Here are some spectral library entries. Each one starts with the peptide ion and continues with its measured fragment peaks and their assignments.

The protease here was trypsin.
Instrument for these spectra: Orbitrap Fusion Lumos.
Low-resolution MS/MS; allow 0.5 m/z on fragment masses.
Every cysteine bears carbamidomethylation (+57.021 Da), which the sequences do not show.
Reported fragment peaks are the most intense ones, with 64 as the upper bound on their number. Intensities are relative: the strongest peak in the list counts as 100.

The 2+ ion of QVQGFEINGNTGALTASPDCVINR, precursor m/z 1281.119
<pre>
120.1 (I=23) F immonium
129.3 (I=23)
175.2 (I=58) y1+
209.7 (I=29)
211.2 (I=21) b2-NH3+
214.1 (I=25)
228.0 (I=20) b2+
243.5 (I=29)
276.0 (I=27)
277.0 (I=33)
289.2 (I=24) y2+
294.2 (I=22)
301.2 (I=24)
302.2 (I=22)
326.1 (I=20)
338.2 (I=41) b3-H2O+
339.2 (I=46) b3-NH3+
356.3 (I=25) b3+
361.0 (I=25)
371.1 (I=26)
396.2 (I=62) b4-NH3+
402.3 (I=32) y3+
413.4 (I=24)
417.3 (I=28)
422.3 (I=20)
427.2 (I=22)
462.3 (I=37)
488.3 (I=37)
498.3 (I=26)
515.3 (I=49)
520.3 (I=24)
533.2 (I=23)
540.3 (I=26)
543.3 (I=38) b5-NH3+
552.1 (I=27)
556.0 (I=26)
560.0 (I=22)
575.5 (I=24)
615.1 (I=21)
627.2 (I=22)
639.2 (I=22)
661.5 (I=57) y5+
665.9 (I=21)
672.2 (I=25)
686.5 (I=42)
689.3 (I=20) b6+
763.6 (I=22)
816.5 (I=21)
856.3 (I=53)
873.4 (I=64) y7+
896.5 (I=23)
939.0 (I=23)
942.8 (I=26)
944.5 (I=23)
956.4 (I=22)
960.4 (I=100) y8+
961.5 (I=26) y8+ M+1
998.9 (I=33)
1031.4 (I=31) y9+
1039.8 (I=35)
1126.3 (I=23)
1133.7 (I=24)
1167.8 (I=23) y22++
1316.7 (I=44) y12+
</pre>
Certainty: 0.99